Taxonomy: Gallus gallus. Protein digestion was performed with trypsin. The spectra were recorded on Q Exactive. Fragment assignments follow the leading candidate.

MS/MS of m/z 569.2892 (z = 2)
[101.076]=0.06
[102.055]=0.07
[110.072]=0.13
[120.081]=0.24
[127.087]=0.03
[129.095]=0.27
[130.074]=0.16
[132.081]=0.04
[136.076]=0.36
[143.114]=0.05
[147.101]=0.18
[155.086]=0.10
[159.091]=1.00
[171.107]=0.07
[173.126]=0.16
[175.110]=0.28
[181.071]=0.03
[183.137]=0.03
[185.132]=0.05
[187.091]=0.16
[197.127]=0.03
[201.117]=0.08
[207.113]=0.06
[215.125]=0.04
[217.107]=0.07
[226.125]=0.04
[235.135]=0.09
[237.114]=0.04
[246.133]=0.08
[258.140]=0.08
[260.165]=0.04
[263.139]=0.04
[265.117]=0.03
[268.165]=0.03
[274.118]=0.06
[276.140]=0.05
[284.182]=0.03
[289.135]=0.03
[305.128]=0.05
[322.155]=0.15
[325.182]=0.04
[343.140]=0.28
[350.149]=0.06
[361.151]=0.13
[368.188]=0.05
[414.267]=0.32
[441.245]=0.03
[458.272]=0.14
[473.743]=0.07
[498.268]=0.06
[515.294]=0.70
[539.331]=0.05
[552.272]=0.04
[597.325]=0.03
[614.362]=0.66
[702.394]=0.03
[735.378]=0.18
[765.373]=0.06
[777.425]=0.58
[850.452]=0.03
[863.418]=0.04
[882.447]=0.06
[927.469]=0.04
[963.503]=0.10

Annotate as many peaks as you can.
y4 458.27
y5 515.29
y6 614.36
y7 777.43
y8 963.50
b3 361.15
y4-NH3 441.25
y5-NH3 498.27
y8-NH3(2+) 473.74
b3-H2O 343.14
internal PV 197.13
internal YV 263.14
internal SW 274.12
internal WY-CO 322.16
internal WY 350.15
imm(Y) 136.08
imm(W) 159.09

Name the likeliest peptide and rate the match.
SSWYVGPVSR 99%